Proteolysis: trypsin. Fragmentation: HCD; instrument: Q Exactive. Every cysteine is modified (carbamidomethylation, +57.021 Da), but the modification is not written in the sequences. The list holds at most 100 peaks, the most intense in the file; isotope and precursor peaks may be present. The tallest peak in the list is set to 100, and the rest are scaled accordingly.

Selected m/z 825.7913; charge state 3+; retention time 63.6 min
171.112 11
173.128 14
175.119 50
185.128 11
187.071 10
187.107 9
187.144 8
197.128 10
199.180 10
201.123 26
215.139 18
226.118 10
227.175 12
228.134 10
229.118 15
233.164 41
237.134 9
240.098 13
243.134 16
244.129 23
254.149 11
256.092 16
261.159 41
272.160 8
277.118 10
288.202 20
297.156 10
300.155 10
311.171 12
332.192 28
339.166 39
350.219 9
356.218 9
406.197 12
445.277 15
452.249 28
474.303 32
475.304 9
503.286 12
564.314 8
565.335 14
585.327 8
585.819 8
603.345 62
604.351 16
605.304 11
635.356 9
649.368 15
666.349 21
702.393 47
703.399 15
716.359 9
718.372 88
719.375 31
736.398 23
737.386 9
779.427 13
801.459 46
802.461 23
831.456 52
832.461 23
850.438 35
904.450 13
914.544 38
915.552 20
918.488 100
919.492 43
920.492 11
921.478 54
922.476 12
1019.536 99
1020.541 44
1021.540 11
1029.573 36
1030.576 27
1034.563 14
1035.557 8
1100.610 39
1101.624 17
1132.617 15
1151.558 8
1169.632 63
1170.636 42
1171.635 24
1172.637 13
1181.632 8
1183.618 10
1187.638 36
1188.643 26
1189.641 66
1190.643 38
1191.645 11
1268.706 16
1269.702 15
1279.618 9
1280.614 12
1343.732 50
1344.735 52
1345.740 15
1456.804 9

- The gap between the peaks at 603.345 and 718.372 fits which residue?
  Gap 115.027: aspartate (D), residue mass 115.027.

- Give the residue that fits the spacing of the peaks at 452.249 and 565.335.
  The residue matching the gap of 113.086 is leucine or isoleucine (L/I), residue mass 113.084.

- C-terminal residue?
  Arginine, symbol R.

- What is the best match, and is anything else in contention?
  [Gln->pyro-Glu]-QQVLIHVIDASVGLTSLDESVIR [high]

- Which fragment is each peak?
  - 171.11: GL internal
- 173.13: SL-CO internal
- 175.12: y1
- 187.07: DA internal
- 187.11: SV internal
- 187.14: LT-CO internal
- 197.13: LT-H2O internal
- 199.18: LI-CO internal
- 201.12: SL internal
- 215.14: LT internal
- 226.12: SVG-H2O internal
- 227.18: LI internal
- 228.13: QV internal
- 229.12: ID internal
- 237.13: HV internal
- 240.10: b2
- 244.13: SVG internal
- 254.15: GLT-H2O internal
- 272.16: GLT internal
- 288.20: y2
- 300.16: IDA internal
- 311.17: a3
- 339.17: b3
- 350.22: IHV internal
- 452.25: b4
- 474.30: y4
- 475.30: y4 13C
- 565.34: b5
- 603.35: y5
- 604.35: y5 13C
- 702.39: b6
- 703.40: b6 13C
- 718.37: y6
- 719.38: y6 13C
- 779.43: b15++
- 801.46: b7
- 802.46: b7 13C
- 831.46: y7
- 832.46: y7 13C
- 914.54: b8
- 915.55: b8 13C
- 918.49: y8
- 919.49: y8 13C
- 920.49: y8 13C2
- 1019.54: y9
- 1020.54: y9 13C
- 1021.54: y9 13C2
- 1029.57: b9
- 1030.58: b9 13C
- 1100.61: b10
- 1132.62: y10
- 1169.63: b11-H2O
- 1170.64: b11-H2O 13C
- 1171.64: b11-H2O 13C2
- 1172.64: b11-H2O 13C3
- 1187.64: b11
- 1188.64: b11 13C
- 1189.64: y11
- 1190.64: y11 13C
- 1191.65: y11 13C2
- 1268.71: b12-H2O
- 1269.70: b12-H2O 13C
- 1343.73: b13
- 1344.74: b13 13C
- 1345.74: b13 13C2
- 1456.80: b14

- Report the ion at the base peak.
  For m/z 918.488, the assignment is y8: the last 8 residues (SLDESVIR), charge 1+.

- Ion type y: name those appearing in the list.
  y1, y2, y4, y5, y6, y7, y8, y9, y10 and y11.

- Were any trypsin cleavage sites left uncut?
  There are none.